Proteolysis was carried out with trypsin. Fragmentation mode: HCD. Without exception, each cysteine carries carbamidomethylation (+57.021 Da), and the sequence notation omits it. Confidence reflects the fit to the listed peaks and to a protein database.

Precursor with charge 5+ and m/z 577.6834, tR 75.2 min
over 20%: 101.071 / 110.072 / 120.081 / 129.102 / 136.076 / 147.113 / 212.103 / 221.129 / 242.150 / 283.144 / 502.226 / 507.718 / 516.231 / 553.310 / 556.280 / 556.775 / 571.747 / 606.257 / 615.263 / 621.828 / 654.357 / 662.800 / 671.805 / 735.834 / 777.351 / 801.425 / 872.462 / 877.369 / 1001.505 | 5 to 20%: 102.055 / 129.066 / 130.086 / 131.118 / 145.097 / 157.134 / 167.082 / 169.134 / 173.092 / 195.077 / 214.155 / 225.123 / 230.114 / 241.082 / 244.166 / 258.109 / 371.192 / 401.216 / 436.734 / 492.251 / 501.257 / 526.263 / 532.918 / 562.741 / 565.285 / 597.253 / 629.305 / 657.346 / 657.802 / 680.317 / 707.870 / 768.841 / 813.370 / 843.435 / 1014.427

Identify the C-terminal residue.
K = lysine.

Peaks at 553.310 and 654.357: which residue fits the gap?
The interval measures 101.047 and matches threonine (T), residue mass 101.048.

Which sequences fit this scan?
1. ERESPYDHQSLQTALQEAFTSRYK	very high

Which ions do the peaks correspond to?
[(120.081, "immonium F"), (615.263, "b10(2+)"), (654.357, "y5"), (606.257, "b10-H2O(2+)"), (101.071, "immonium Q"), (571.747, "b9(2+)"), (877.369, "b7"), (110.072, "immonium H"), (801.425, "y6"), (872.462, "y7"), (556.775, "y9-NH3(2+)"), (129.102, "y1-H2O"), (136.076, "immonium Y"), (1001.505, "y8"), (242.150, "int. LQ"), (662.800, "b11-H2O(2+)"), (671.805, "b11(2+)"), (553.310, "y4"), (556.280, "y9-H2O(2+)"), (621.828, "y10(2+)"), (735.834, "b12(2+)"), (507.718, "b8(2+)"), (147.113, "y1"), (777.351, "b13-H2O(2+)"), (502.226, "b4"), (212.103, "int. QT-H2O"), (173.092, "int. TA"), (130.086, "y1-NH3"), (565.285, "y9(2+)"), (1014.427, "b8"), (258.109, "int. QE"), (562.741, "b9-H2O(2+)"), (707.870, "y12(2+)"), (145.097, "int. TA-CO"), (492.251, "y8-H2O(2+)"), (401.216, "y6(2+)"), (371.192, "int. LQE"), (436.734, "y7(2+)"), (102.055, "a1"), (657.346, "y11(2+)"), (501.257, "y8(2+)"), (813.370, "b14-NH3(2+)"), (230.114, "int. QT"), (214.155, "int. LQ-CO")]

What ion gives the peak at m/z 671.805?
m/z 671.805 is labelled b11(2+), which refers to the first 11 residues (ERESPYDHQSL), charge 2+.